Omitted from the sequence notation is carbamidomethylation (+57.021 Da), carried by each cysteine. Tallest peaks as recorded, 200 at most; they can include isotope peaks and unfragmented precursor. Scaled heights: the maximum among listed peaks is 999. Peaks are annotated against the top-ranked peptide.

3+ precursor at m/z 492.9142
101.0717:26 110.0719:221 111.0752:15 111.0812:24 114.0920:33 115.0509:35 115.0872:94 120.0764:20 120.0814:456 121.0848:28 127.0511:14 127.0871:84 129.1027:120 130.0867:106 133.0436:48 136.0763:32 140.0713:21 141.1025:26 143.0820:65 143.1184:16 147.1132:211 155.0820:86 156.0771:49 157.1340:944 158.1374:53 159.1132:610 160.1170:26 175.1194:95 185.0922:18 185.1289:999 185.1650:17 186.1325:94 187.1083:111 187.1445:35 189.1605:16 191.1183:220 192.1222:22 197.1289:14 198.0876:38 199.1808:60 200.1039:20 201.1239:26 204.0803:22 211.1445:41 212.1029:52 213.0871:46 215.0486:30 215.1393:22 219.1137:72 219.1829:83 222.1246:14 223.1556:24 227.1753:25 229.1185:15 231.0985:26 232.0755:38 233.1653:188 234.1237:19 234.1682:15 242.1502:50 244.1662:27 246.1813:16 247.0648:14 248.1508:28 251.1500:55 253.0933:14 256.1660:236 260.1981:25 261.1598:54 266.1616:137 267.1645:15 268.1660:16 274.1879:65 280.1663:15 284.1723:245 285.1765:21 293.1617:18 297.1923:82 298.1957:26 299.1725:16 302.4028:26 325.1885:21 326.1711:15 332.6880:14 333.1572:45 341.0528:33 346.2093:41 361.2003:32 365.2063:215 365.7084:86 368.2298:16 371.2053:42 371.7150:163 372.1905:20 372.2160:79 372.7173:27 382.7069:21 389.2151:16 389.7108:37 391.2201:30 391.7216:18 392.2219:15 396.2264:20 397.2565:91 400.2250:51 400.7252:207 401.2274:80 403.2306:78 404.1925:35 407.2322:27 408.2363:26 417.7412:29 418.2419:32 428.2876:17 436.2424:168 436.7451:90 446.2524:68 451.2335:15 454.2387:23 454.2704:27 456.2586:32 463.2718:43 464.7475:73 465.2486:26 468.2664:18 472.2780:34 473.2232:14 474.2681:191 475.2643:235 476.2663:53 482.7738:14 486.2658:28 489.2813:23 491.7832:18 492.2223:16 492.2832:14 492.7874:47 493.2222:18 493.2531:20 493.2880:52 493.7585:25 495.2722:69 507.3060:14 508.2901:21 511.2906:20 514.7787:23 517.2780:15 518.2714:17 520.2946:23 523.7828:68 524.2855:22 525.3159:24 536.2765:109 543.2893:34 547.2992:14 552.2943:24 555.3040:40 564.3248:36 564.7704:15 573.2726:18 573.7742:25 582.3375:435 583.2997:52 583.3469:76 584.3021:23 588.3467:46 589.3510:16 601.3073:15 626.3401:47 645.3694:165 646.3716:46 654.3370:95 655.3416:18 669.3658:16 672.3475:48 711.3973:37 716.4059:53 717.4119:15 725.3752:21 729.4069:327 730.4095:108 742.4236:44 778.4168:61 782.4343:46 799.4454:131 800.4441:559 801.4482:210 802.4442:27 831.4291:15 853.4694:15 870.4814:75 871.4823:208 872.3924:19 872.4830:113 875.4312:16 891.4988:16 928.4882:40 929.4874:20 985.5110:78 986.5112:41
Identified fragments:
y1 175.1194
y2 274.1879
y3 403.2306
y4 645.3694
y5 716.4059
y6 831.4291
y7 928.4882
y7^2+ 464.7475
y8 985.5110
y9^2+ 573.2726
b2 261.1598
a2 233.1653
immonium F 120.0814
immonium C(cam) 133.0436
immonium F M+1 121.0848
a2 M+1 234.1682
y7^2+ M+1 465.2486
y9^2+ M+1 573.7742
y4 M+1 646.3716
y5 M+1 717.4119
y7 M+1 929.4874
y8 M+1 986.5112
Peptide: LFACGPDAK[+114.0429]EVR
Est. probability: 90%
Alternatives: none found
Chemical formula: C63H101N19O20S; Intensity explained: 12%; Cleavages seen: 10 of 11; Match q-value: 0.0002; Protein match: Ferroportin (SLC40A1, Q9NP59); Observed mass: 1475.721 Da
Probably mixed in: LAAFGQLHK (2+), giving y1 147.1132, b2 185.1289, b3 256.1660, y2 284.1723, y3 397.2565, y4 525.3159, y5 582.3375, y6 729.4069, y7 800.4441, y8 871.4823

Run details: Species sampled: Homo sapiens. Experimental condition: strain: U2OS; material: cells; treatment: MG132 (proteasome inhibitor); dose: 10 µM; time: 4 h; medium: DMEM with 10% fetal bovine serum; extract: diGly (K-ε-GG) antibody enrichment; fraction: pool P1. The proteins were cleaved with trypsin. MS2 spectra: HCD, acquired on Q Exactive.